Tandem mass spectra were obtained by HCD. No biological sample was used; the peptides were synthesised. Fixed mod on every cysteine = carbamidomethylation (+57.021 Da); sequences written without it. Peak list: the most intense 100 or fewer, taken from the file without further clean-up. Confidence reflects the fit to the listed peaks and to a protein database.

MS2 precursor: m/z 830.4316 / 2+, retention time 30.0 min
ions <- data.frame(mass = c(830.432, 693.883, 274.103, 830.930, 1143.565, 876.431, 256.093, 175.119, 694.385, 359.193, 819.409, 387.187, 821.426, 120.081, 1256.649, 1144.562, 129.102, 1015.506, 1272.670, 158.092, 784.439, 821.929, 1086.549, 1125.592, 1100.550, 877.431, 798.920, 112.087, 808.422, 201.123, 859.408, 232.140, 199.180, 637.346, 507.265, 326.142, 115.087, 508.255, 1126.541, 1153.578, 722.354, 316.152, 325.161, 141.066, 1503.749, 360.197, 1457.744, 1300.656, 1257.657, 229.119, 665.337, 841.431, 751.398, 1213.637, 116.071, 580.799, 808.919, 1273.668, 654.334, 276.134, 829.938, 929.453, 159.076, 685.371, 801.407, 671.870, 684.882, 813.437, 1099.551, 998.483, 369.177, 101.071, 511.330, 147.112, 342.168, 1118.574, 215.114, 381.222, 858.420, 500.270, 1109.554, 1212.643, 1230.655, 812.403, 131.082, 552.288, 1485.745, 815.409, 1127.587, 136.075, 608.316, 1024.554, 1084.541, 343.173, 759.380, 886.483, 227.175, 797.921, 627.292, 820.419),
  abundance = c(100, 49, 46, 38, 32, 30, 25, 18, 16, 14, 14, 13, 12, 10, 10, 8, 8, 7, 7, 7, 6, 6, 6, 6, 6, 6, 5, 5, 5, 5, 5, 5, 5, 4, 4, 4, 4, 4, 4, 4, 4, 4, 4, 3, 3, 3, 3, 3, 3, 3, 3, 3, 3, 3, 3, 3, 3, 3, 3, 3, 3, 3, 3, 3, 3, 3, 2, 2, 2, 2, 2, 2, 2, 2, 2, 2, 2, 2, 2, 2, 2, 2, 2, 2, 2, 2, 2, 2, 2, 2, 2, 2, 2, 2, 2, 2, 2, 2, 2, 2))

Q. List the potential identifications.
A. ASDLLGARGPGGTFQGR
Estimated confidence: 99%
Competing matches: none found

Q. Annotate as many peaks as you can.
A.
830.43	p^2+
693.88	y14^2+
274.10	b3
830.93	p^2+ M+1
1143.57	y12-17
876.43	y9
256.09	b3-18
175.12	y1
694.39	y14^2+ M+1
359.19	a4
819.41	y8
387.19	b4
821.43	p-18^2+
120.08	imm. F
1256.65	y13-17
1144.56	y12-17 M+1
1015.51	y10-17
1272.67	a14
158.09	y1-17
784.44	b8
821.93	p-18^2+ M+1
1086.55	y11-17
877.43	y9 M+1
112.09	imm. R-17
201.12	internal DL-28
859.41	y9-17
232.14	y2
199.18	internal LL-28
637.35	y13^2+
507.27	y4
508.26	y10-17^2+
722.35	y7
316.15	internal SDL
141.07	b2-18
360.20	a4 M+1
1457.74	a16
1300.66	b14
1257.66	y13-17 M+1
229.12	internal DL
665.34	y6
751.40	y15^2+
580.80	y12^2+
1273.67	a14 M+1
276.13	internal FQ
159.08	b2
685.37	y14-17^2+
801.41	y8-18
684.88	y14-18^2+
369.18	b4-18
101.07	imm. Q
215.11	y2-17
858.42	y9-18
500.27	b5
131.08	a2
552.29	y11^2+
1485.75	b16
608.32	y5
227.18	internal LL
820.42	y8 M+1

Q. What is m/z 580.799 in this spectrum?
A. The identity of the m/z 580.799 peak is y12^2+: the last 12 residues (GARGPGGTFQGR), charge 2+.

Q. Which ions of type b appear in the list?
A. b2, b3, b4, b5, b8, b14 and b16.

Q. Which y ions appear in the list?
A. y1, y2, y4, y5, y6, y7, y8, y9, y11, y12, y13, y14 and y15.

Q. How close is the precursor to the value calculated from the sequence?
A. By calculation the m/z is 830.4317, which means an error of -0.1 ppm.